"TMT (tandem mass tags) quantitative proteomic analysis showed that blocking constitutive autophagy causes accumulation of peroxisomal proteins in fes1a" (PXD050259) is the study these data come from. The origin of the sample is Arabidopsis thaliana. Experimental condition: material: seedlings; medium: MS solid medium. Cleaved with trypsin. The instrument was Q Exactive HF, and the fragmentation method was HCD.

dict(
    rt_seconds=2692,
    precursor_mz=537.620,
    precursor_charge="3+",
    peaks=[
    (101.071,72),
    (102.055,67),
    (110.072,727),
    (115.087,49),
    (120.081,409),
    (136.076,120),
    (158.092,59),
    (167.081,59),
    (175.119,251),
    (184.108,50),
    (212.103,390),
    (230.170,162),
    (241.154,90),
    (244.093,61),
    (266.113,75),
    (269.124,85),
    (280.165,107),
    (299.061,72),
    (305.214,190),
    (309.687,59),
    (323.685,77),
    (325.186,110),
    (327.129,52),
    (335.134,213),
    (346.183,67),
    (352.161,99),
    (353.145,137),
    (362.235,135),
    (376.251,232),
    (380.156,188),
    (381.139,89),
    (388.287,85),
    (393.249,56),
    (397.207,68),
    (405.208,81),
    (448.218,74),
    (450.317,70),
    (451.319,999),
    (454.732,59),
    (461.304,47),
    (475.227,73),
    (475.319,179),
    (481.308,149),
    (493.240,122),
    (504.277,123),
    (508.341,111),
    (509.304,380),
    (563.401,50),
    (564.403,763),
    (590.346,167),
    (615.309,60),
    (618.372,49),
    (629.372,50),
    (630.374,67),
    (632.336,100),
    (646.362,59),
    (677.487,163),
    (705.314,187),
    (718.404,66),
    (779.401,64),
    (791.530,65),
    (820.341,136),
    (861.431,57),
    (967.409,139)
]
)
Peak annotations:
* 175.12 = y1 +R
* 405.21 = y3 +TE
* 504.28 = y4 +V
* 632.34 = y5 +Q
* 779.40 = y6 +F
* 376.25 = b1 +[TMTpro]-A
* 475.32 = b2 +V
* 590.35 = b3 +D
* 718.40 = b4 +Q
* 158.09 = y1-NH3
* 615.31 = y5-NH3
* 101.07 = immonium Q
* 102.06 = immonium E
* 120.08 = immonium F
* 305.21 = tag ion
First choice: [TMTpro]-AVDQNFQVTER, confident, 99%
Modified residues: a TMTpro tag on the N-terminus | Elemental formula: C63[13C]7H112N18[15N]2O23 | Calculated mass: 1609.8385 Da | Explained intensity: 22% | Cleavages seen: 9 of 10 | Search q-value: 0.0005 | Observed mass: 1609.838 Da | Residues the ladder does not order: T9-E10
Probable co-eluting peptide: [TMTpro]-GFHFDTEEGNR, 3+, precursor 538.26. Ions: y3 346.18, y4 475.23, b2 509.30, b3 646.36, y6 705.31, y7 820.34, y8 967.41